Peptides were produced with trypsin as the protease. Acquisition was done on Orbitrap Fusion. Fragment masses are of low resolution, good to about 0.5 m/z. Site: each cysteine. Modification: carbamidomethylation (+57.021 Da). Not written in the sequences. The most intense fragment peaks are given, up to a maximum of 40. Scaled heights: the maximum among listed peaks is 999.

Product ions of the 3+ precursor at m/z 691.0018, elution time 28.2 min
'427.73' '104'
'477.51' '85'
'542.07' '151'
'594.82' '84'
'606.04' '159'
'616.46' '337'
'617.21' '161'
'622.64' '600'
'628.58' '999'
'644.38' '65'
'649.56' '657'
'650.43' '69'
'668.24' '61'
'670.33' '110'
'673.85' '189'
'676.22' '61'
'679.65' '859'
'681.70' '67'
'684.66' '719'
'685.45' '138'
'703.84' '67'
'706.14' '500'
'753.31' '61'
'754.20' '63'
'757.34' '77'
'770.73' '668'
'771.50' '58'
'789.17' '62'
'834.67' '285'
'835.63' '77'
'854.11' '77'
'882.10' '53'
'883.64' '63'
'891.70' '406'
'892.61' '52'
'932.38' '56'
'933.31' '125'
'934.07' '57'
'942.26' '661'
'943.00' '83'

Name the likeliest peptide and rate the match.
GMTNQELSQEVHLNISDR
Conf.: very strong, 99%

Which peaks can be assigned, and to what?
y8++ 477.51 | y9++ 542.07 | y15+++ 594.82 | y10++ 606.04 | y16+++ 628.58 | y11++ 649.56 | y12++ 706.14 | b7-NH3 757.34 | y13++ 770.73 | y14++ 834.67 | y15++ or b16++ 891.70 | y16-H2O++ or y16-NH3++ 933.31 | y16++ 942.26

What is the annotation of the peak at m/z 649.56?
Identity of m/z 649.56: y11++ - the last 11 residues (SQEVHLNISDR), charge 2+.

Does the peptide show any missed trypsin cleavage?
No.

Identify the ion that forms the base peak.
m/z 628.58 corresponds to y16+++, i.e. the last 16 residues (TNQELSQEVHLNISDR), charge 3+.

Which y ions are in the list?
y8, y9, y10, y11, y12, y13, y14, y15 and y16.